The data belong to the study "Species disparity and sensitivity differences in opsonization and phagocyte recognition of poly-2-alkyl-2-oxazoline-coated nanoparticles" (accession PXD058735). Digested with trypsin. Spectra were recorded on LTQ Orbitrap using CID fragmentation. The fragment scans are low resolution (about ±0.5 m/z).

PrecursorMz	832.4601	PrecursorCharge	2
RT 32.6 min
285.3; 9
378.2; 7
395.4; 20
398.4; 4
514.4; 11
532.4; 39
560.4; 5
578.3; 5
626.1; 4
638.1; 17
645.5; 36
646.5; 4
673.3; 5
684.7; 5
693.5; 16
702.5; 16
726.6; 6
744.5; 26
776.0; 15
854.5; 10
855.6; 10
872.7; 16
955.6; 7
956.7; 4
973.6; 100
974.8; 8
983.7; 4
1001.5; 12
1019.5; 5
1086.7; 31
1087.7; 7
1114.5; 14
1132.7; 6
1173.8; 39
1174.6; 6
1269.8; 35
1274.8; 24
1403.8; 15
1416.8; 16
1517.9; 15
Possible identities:
1) LFETSITQVLHFTK, probability 99%
Modifications: none | Chemical formula: C78H122N18O22 | Precursor mass error: +4.5 ppm | Explained intensity: 93% | Bond coverage: 13 of 13 | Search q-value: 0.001 | Observed mass: 1662.906 Da | Residues the ladder does not order: none
Peak assignments: y3-NH3 378.2, y3 395.4, y4-H2O 514.4, y4 532.4, b5-H2O 560.4, b5 578.3, y11^2 638.1, y5 645.5, y5 iso1 646.5, b6-H2O 673.3, y12-H2O^2 693.5, y12^2 702.5, y6-H2O 726.6, y6 744.5, y13^2 776.0, y7-H2O 854.5, y7-NH3 855.6, y7 872.7, y8-H2O 955.6, y8 973.6, y8 iso1 974.8, b9-H2O 1001.5, b9 1019.5, y9 1086.7, y9 iso1 1087.7, b10 1132.7, y10 1173.8, y10 iso1 1174.6, b11 1269.8, y11 1274.8, y12 1403.8, b12 1416.8, b13 1517.9